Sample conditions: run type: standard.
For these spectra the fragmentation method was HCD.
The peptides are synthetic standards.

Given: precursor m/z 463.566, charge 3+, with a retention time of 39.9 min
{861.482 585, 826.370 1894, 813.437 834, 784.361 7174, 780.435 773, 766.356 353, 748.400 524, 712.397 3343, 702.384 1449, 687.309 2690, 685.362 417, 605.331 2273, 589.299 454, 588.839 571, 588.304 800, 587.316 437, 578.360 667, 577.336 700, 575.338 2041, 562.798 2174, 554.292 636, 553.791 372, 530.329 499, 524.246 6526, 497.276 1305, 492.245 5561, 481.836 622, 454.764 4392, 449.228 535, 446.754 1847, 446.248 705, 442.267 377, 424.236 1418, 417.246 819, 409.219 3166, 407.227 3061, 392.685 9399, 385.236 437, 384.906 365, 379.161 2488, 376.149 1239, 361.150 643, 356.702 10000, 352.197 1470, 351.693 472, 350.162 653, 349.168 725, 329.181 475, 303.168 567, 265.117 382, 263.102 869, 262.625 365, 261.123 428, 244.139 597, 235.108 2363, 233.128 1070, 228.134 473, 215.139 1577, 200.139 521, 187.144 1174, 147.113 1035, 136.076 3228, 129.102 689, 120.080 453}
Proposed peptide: YTNILPYDFSR
Estimated confidence: 0.99
PTMs: none
Calculated mass: 1387.6772 Da
Cleavages seen: 7 of 10
Measured neutral mass: 1387.676 Da
Annotation: immonium F 120.080, immonium Y 136.076, internal NI-CO 200.139, internal NI 228.134, internal PY-CO 233.128, internal FS 235.108, y2-H2O 244.139, internal PY 261.123, y4 2+ 262.625, internal DF 263.102, b2 265.117, internal TNI 329.181, b3-H2O 361.150, internal PYD 376.149, b3 379.161, y6 2+ 392.685, y3 409.219, internal TNIL 442.267, y7 2+ 449.228, b4 492.245, y4 524.246, a5 577.336, b5-H2O 587.316, b5-NH3 588.304, b5 605.331, b6-NH3 685.362, y5 687.309, b6 702.384, y6-H2O 766.356, y6 784.361